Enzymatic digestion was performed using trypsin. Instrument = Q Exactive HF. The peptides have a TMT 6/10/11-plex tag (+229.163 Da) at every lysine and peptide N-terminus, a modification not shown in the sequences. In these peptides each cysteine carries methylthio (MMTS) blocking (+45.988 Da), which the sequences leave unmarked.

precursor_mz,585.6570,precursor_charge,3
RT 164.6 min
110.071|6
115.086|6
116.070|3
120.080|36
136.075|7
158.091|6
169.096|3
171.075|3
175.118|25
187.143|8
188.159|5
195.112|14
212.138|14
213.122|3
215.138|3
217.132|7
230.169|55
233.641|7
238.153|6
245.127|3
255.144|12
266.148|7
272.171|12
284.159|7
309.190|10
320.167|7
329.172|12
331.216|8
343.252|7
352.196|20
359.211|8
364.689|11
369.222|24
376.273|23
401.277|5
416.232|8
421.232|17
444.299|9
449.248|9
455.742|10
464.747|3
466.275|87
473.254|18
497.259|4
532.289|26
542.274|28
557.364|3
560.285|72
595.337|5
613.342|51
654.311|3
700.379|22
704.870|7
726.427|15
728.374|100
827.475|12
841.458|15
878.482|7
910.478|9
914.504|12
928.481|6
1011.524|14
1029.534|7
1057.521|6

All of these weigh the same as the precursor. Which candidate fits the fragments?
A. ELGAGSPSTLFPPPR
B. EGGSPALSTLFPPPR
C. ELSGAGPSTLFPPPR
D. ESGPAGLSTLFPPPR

Which one? B, EGGSPALSTLFPPPR.

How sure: 99%
Fragment assignments:
immonium F	120.080
y1-NH3	158.091
int(PA)	169.096
y1	175.118
int(TL-CO)	187.143
int(PP)	195.112
int(TL)	215.138
int(FP-CO)	217.132
cleaved tag	230.169
y4^2	233.641
int(FP)	245.127
y2-NH3	255.144
y2	272.171
a1	331.216
y3-NH3	352.196
b1	359.211
y3	369.222
b2	416.232
y4-NH3	449.248
y4	466.275
b3	473.254
a4	532.289
b4-H2O	542.274
b4	560.285
y5	613.342
a6	700.379
y6	726.427
b6	728.374
y7	827.475
b7	841.458
b8-H2O	910.478
y8	914.504
b8	928.481
b9-H2O	1011.524
b9	1029.534